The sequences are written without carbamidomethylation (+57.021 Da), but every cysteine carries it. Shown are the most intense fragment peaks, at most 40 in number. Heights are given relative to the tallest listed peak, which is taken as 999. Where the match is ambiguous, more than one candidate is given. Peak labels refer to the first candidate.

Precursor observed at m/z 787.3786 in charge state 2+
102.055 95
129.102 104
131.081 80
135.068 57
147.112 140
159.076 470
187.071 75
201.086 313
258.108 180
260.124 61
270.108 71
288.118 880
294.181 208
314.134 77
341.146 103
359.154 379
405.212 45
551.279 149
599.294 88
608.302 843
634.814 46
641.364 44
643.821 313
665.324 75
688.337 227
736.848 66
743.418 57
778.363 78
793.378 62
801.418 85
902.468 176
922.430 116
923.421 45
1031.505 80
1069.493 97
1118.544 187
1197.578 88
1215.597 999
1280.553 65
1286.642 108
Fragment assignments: y1 147.112; y2 294.181; y4 551.279; y5 688.337; y6 801.418; y7 902.468; y8 1031.505; y9 1118.544; y10 1215.597; y10^2 608.302; y11 1286.642; y11^2 643.821; y13^2 736.848; b2 159.076; b3 288.118; b4 359.154; b12 1280.553; y1-18 129.102; y3-18 405.212; y10-18 1197.578; y10-18^2 599.294; y11-18^2 634.814; b3-18 270.108; b4-18 341.146; a2 131.081; a3 260.124; prec-18^2 778.363; internal GE 187.071; internal EA 201.086; internal QE 258.108; internal PSE 314.134; internal PSETLH 665.324; imm(E) 102.055
Proposed peptide: TGEAPSETLHQEFK - almost certain, 99%
Mods: none | Precursor mass error: +0.4 ppm | Share of listed intensity explained: 94% | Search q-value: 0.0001 | Precursor neutral mass: 1572.743 Da | Stretches of unproven order: Q11-E12

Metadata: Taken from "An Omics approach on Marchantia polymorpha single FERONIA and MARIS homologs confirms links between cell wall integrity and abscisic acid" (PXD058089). Sample from Marchantia polymorpha. Sample conditions: run type: fraction series; material: thallus with rhizoids; pooled conditions: Tak-1, Tak-2, Mpfer-1, Mpmri-1; extract: strong cation exchange fractionation; fraction: SCX fraction 6. Digestion: trypsin. Fragment spectra were generated by HCD and measured on Q Exactive Plus.